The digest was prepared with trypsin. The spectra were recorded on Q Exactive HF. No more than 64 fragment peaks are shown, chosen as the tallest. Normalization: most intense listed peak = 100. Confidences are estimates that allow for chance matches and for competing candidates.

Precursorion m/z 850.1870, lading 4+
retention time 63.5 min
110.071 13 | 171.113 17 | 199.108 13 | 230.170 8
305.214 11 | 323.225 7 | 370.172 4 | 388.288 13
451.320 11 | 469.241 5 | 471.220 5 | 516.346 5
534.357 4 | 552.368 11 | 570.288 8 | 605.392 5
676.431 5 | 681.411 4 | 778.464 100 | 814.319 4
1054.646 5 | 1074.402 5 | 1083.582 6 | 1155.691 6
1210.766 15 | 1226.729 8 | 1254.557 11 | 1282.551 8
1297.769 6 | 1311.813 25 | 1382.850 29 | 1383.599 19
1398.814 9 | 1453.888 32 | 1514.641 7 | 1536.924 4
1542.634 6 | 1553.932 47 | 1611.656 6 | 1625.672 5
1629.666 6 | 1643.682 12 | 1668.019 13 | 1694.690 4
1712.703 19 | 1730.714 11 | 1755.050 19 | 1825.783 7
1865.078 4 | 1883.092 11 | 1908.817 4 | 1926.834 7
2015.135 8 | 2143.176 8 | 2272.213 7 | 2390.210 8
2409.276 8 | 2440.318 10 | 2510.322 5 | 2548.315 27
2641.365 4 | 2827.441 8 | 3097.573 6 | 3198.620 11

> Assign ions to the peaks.
ion	m/z
y1	451.320
y2	552.368
y3	681.411
y4	778.464
y5	1210.766
y6	1311.813
y7	1382.850
y8	1453.888
y10	1668.019
y11	1755.050
y13	2015.135
b2	199.108
b5	471.220
b6	570.288
b11	1254.557
b12	1383.599
b13	1514.641
b14	1643.682
b15	1730.714
y2-H2O	534.357
y9-H2O	1536.924
b14-H2O	1625.672
b15-H2O	1712.703
b16-H2O	1825.783
b17-H2O	1926.834
a2	171.113
int PTGN	370.172
int PTGNV	469.241
int ATK[+304.2071]	605.392
int AATK[+304.2071]	676.431
H immonium	110.071
tag ion	305.214

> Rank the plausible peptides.
TPTGNVWMTHEEMESLTAATK[+304.2071]PETK[+304.2071], secure

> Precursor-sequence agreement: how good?
Expected m/z 850.1870; deviation -0.1 ppm.

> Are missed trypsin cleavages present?
Missed cleavages: none.